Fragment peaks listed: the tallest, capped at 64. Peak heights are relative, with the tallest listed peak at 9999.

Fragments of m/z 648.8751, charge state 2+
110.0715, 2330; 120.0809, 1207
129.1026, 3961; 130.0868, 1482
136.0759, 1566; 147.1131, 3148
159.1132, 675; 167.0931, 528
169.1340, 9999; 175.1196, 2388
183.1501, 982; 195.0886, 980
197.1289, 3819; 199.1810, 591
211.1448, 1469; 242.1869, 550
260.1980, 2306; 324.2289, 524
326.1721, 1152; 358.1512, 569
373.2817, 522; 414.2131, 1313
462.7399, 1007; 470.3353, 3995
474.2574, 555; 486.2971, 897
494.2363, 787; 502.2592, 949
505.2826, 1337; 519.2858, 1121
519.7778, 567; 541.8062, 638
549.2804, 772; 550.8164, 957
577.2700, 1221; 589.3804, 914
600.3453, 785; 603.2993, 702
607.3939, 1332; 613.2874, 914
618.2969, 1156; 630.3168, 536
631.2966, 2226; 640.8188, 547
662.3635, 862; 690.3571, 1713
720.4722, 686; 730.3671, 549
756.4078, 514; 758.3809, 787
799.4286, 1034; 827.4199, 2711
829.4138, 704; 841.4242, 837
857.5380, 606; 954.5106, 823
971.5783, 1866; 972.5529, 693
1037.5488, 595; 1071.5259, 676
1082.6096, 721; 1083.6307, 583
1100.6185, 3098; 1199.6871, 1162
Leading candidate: PVEGGHLHPLLK (prob. 50%); else PVEGGHLHPILK (prob. 50%)
Mass alone cannot separate the I and L versions.
Precursor neutral mass: 1295.736 Da
Assigned peaks (first sequence): a_2 (169.1340) | y_4 (470.3353) | y_1-H2O (129.1026) | b_2 (197.1289) | y_1 (147.1131) | y_10 (1100.6185) | b_8 (827.4199) | immonium H (110.0715) | y_2 (260.1980) | y_9 (971.5783) | b_7 (690.3571) | y_1-NH3 (130.0868) | internal-PL (211.1448) | y_5 (607.3939) | b_8 2+ (414.2131) | b_6 (577.2700) | y_11 (1199.6871) | b_3 (326.1721) | b_10 2+ (519.2858) | b_9 2+ (462.7399) | internal-PL-CO (183.1501) | internal-GH (195.0886) | y_10 2+ (550.8164) | y_9 2+ (486.2971) | a_7 (662.3635) | y_11 2+ (600.3453) | a_6 (549.2804) | y_10-H2O (1082.6096) | y_6 (720.4722) | y_10-H2O 2+ (541.8062) | y_7 (857.5380) | b_10 (1037.5488) | y_2-H2O (242.1869) | internal-GH-CO (167.0931) | internal-PLL (324.2289) | y_3 (373.2817)

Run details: Protease used: trypsin. Method used for fragmentation: HCD.